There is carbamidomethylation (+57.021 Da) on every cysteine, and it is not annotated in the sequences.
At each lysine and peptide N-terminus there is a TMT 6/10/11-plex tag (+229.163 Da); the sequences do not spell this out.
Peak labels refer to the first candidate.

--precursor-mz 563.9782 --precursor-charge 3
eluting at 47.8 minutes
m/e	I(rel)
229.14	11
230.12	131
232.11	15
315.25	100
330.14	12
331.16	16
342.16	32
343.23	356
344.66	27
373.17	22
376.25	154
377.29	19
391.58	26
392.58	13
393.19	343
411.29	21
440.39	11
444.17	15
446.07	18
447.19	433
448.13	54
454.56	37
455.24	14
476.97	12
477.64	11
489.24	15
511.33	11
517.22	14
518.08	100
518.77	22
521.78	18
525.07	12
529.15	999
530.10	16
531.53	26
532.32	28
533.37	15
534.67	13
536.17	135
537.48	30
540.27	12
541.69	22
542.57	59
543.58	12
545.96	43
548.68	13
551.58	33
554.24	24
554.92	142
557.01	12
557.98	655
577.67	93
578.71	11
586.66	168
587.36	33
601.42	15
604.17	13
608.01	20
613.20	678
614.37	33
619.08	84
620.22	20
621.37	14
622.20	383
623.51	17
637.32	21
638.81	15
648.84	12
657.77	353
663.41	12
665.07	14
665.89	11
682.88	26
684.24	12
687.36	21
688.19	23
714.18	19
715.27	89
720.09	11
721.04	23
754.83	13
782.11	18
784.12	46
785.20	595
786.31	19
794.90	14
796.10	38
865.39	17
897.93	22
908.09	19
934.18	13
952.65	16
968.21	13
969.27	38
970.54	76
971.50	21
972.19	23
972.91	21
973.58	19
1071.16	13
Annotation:
  376.25 y1 +K
  447.19 y2 +A
  518.08 y3 +A
  391.58 y5²⁺ +YT
  454.56 b6²⁺
  536.17 b7²⁺ +Y
  586.66 b8²⁺ +T
  622.20 b9²⁺ +A
  657.77 b10²⁺ +A
  577.67 b8-H2O²⁺
  613.20 b9-H2O²⁺
  619.08 y4 or y9²⁺
  557.98 p-H2O³⁺
  377.29 y1 isotope
Possible sequences:
1. HSDPELYTAAK, probability 0.98
Calculated mass: 1688.9139 Da | Precursor error: -0.7 ppm | Share of listed intensity explained: 43% | Bonds covered: 5 of 10 | Organism: Mus musculus | Neutral mass: 1688.913 Da | Order not fixed by the main ion series: H1-L6

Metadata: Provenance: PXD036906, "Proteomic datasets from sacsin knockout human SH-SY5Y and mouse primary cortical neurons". Derived from Mus musculus. The protein sample was treated with trypsin for digestion. Frag. method: CID. Fragment tolerance: 0.5 m/z.